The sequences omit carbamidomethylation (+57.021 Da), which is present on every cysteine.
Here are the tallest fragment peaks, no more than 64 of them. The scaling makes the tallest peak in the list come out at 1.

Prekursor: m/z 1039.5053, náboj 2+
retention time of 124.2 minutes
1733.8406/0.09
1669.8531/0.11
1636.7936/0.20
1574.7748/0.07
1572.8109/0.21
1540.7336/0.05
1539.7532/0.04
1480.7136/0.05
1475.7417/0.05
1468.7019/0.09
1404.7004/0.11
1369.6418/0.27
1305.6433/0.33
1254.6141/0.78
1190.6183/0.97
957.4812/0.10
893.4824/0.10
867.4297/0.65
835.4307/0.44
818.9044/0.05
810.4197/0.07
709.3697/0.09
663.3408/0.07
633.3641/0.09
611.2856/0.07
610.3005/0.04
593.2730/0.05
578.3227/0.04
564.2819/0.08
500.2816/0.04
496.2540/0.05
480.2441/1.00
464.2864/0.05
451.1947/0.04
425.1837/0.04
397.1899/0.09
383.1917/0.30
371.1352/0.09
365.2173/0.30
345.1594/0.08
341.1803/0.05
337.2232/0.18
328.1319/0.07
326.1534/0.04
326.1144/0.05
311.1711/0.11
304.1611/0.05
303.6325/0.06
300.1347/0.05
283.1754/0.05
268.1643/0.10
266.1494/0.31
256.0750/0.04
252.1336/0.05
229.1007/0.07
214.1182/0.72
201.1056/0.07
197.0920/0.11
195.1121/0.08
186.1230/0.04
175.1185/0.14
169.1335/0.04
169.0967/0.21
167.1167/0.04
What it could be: {"VNMPPAVDPAEFFVLM[Oxidation]ER": "high"}
Molecular formula: C94H144N22O27S2
Mass error: -2.5 ppm
Matched intensity: 82%
Bond coverage: 14 of 17
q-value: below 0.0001
From protein: Small ribosomal subunit protein mS26 (MRPS26, Q9BYN8)
Observed mass: 2076.996 Da
Fragment assignments: y1 (175.1185) | a2 (186.1230) | b2-NH3 (197.0920) | b2 (214.1182) | internal-PPA (266.1494) | internal-PAV (268.1643) | y2 (304.1611) | internal-MPP (326.1534) | b3-NH3 (328.1319) | b3 (345.1594) | internal-PPAV (365.2173) | internal-PAVD (383.1917) | internal-MPPA (397.1899) | b4-NH3 (425.1837) | y3 (451.1947) | internal-PPAVD (480.2441) | y4-CH4SO (500.2816) | y4 (564.2819) | b6-NH3 (593.2730) | b6 (610.3005) | y5 (663.3408) | b7 (709.3697) | y6 (810.4197) | y14 2+ (818.9044) | y15-CH4SO 2+ (835.4307) | y15 2+ (867.4297) | y7-CH4SO (893.4824) | y7 (957.4812) | y10-CH4SO (1190.6183) | y10 (1254.6141) | y11-CH4SO (1305.6433) | y11 (1369.6418) | y12 (1468.7019) | y13-CH4SO (1475.7417) | y13 (1539.7532) | y14-CH4SO (1572.8109) | y14 (1636.7936) | y15-CH4SO (1669.8531) | y15 (1733.8406)

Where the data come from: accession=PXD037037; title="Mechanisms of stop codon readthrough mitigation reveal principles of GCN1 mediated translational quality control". The study covers Caenorhabditis elegans and Homo sapiens. Protease for the digest: trypsin. Spectra from Q Exactive HF, fragmentation method HCD.